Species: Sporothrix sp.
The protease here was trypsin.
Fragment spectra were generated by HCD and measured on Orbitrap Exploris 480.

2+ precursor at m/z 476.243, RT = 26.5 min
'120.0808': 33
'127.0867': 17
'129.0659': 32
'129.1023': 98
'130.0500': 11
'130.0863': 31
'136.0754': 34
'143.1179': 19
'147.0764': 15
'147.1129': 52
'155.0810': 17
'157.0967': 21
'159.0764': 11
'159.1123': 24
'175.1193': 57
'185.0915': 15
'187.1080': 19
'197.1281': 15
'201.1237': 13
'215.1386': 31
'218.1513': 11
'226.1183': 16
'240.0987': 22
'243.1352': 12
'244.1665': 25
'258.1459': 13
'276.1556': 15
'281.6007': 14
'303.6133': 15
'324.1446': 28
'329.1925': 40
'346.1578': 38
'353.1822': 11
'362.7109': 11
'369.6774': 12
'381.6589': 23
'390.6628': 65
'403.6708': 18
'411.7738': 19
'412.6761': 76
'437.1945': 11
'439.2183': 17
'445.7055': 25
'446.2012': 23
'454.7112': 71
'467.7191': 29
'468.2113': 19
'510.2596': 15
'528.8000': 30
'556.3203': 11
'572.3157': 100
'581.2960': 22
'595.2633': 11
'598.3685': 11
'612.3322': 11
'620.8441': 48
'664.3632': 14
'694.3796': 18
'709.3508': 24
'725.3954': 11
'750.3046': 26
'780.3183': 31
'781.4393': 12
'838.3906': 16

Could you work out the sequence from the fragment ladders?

The precursor's neutral mass is 950.471 Da, given m/z 476.243 and charge 2+.

y ions, from the C-terminus, starting at water plus a proton (19.018):
y1 147.1129: +128.0951 = K
y2 276.1556: +129.0427 = E
y3 439.2183: +163.0627 = Y
y4 510.2596: +71.0413 = A
y5 581.2960: +71.0364 = A
y6 694.3796: +113.0836 = L/I
Taking the last y ion from MH+ leaves 257.10 = maybe A + W, or C(+57.02) + P, or E + Q; order not shown

Sequence with mass gaps: [257.10]LAAYEK. L = Leu or Ile.

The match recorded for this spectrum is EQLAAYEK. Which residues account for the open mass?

- EQ: calculated 257.101, observed 257.10
Whole peptide: calculated 950.471 Da, measured 950.471.

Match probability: 0.99
Interpreted peaks:
129.1023,y1-H2O
130.0863,y1-NH3
136.0754,imm. Y
147.1129,y1
240.0987,b2-H2O
258.1459,y2-H2O
276.1556,y2
353.1822,b3-H2O
439.2183,y3
510.2596,y4
581.2960,y5
694.3796,y6